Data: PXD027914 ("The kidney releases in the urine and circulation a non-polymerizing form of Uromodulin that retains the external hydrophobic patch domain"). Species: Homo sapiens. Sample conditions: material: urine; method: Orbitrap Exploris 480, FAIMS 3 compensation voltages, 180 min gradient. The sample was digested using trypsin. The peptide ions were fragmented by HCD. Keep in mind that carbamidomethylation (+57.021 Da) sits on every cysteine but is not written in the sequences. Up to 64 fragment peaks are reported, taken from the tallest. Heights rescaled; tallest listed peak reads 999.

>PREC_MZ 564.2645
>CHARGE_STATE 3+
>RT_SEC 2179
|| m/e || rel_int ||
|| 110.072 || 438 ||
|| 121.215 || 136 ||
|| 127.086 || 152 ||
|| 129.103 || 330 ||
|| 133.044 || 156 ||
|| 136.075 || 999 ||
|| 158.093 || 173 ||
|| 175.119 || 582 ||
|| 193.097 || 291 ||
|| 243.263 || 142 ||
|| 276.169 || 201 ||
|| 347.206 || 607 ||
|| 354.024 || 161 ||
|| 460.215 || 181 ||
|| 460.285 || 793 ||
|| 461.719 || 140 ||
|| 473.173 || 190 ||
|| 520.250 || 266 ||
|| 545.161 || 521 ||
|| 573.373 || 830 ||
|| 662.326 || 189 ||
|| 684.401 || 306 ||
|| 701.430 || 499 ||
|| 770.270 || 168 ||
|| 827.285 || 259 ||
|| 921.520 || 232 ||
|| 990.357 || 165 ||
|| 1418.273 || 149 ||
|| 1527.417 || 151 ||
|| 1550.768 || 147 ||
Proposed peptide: SCHCPQGYQLLATR, almost certain, 99%
Modifications: only the fixed ones
Precursor error: +0.1 ppm
Explained intensity: 73%
Cleavages seen: 9 of 13
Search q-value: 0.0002
Source protein: EGF-containing fibulin-like extracellular matrix protein 2 (EFEMP2, O95967)
Observed mass: 1689.772 Da
Order taken from the database: S1-C4, P5-Q6
Assigned peaks: Imm-H = 110.072, Imm-C(cam) = 133.044, Imm-Y = 136.075, y1-NH3+ = 158.093, y1+ = 175.119, y2+ = 276.169, y3+ = 347.206, y4+ = 460.285, b4+ = 545.161, y5+ = 573.373, y6-NH3+ = 684.401, y6+ = 701.430, b6+ = 770.270, b7+ = 827.285, y8+ = 921.520, b8+ = 990.357